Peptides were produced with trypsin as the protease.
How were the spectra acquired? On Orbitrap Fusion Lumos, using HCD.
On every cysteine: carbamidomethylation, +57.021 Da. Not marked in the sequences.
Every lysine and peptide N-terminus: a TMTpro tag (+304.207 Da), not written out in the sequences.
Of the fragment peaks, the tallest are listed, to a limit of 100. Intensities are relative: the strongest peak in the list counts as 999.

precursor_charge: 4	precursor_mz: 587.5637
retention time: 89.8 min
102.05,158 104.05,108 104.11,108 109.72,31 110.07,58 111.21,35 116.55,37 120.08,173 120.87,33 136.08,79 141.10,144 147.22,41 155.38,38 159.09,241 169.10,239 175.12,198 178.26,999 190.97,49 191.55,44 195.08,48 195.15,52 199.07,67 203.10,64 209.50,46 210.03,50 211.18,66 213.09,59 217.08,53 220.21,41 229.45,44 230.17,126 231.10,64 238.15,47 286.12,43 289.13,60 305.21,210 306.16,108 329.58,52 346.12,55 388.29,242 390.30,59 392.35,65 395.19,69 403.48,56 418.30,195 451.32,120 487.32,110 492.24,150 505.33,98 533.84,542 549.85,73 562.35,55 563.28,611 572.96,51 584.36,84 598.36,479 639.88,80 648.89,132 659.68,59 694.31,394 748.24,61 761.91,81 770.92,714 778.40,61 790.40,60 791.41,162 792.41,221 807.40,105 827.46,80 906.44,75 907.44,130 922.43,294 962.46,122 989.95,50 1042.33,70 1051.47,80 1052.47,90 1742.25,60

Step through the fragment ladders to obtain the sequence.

Precursor m/z = 587.5637, charge = 4+, neutral mass = 2346.226 Da.

y series, C-terminal residue first, counted from water plus a proton (19.018):
y1 175.12: +156.10 = R
y2 306.16: +131.04 = M
y3 492.24: +186.08 = W
y4 563.28: +71.04 = A
y5 694.31: +131.03 = M
y6 807.40: +113.09 = L/I
y7 922.43: +115.03 = D
y8 1051.47: +129.04 = E
From the final y ion to the whole peptide (MH+): 1295.76 = a stretch that the mass alone does not identify

b series, N-terminal residue first, counted from a proton (1.007):
b1 418.30: +417.29 = L/I with the terminal +304.21
b2 505.33: +87.03 = S

Joining the ladders at b 505.33 and y 1051.47: 791.44 = a stretch that the mass alone does not identify

From these steps alone: LS<gap 791.44>EDLMAWMR. Read L as L or I.

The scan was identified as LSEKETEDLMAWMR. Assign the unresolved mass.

Gap 791.44 -> EK[TMTpro]ET (791.435)
Peptide mass: 2346.221 Da (calculated).

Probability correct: 99%
Peak labels: imm E at 102.05; imm M at 104.05; imm W at 159.09; y1 at 175.12; int SE-H2O at 199.07; int ET-CO at 203.10; int ET-H2O at 213.09; int SE at 217.08; int ET at 231.10; y2-NH3 at 289.13; tag ion at 305.21; y2 at 306.16; int TED at 346.12; a1 at 390.30; b1 at 418.30; b2-H2O at 487.32; y3 at 492.24; b2 at 505.33; b4++ at 533.84; int EK at 562.35; y4 at 563.28; b5++ at 598.36; b6-H2O++ at 639.88; b6++ at 648.89; y5 at 694.31; b8++ at 770.92; y6 at 807.40; b9++ at 827.46; y7 at 922.43; y8 at 1051.47; y8 13C at 1052.47